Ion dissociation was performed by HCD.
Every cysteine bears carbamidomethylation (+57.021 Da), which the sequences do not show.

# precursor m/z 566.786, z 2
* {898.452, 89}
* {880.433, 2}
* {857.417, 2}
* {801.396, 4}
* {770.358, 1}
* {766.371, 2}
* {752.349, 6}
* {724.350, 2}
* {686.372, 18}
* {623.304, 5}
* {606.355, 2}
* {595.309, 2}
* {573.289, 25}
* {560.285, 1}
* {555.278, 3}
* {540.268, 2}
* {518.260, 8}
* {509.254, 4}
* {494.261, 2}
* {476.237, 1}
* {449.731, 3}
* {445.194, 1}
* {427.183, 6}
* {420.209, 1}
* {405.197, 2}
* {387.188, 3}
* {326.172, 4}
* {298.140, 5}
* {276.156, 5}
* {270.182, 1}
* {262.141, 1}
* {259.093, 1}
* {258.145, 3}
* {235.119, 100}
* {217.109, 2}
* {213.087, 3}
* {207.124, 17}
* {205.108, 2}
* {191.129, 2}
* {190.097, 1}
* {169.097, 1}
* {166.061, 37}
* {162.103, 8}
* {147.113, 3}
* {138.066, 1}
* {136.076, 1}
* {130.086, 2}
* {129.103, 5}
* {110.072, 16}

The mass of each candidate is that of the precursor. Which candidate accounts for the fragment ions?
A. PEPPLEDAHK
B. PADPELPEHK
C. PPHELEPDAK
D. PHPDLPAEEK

Answer: D (PHPDLPAEEK).

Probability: 99%
Fragment ions: 147.113 [y_1], 276.156 [y_2], 405.197 [y_3], 476.237 [y_4], 573.289 [y_5], 686.372 [y_6], 801.396 [y_7], 898.452 [y_8], 449.731 [y_8++], 518.260 [y_9++], 235.119 [b_2], 560.285 [b_5], 857.417 [b_8], 129.103 [y_1-H2O], 130.086 [y_1-NH3], 258.145 [y_2-H2O], 387.188 [y_3-H2O], 555.278 [y_5-H2O], 880.433 [y_8-H2O], 509.254 [y_9-H2O++], 217.109 [b_2-H2O], 420.209 [b_8-H2O++], 207.124 [a_2], 169.097 [int. PA], 213.087 [int. PD], 259.093 [int. EE], 298.140 [int. PAE], 326.172 [int. PDL], 427.183 [int. PAEE], 494.261 [int. PDLPA], 623.304 [int. PDLPAE], 110.072 [imm H]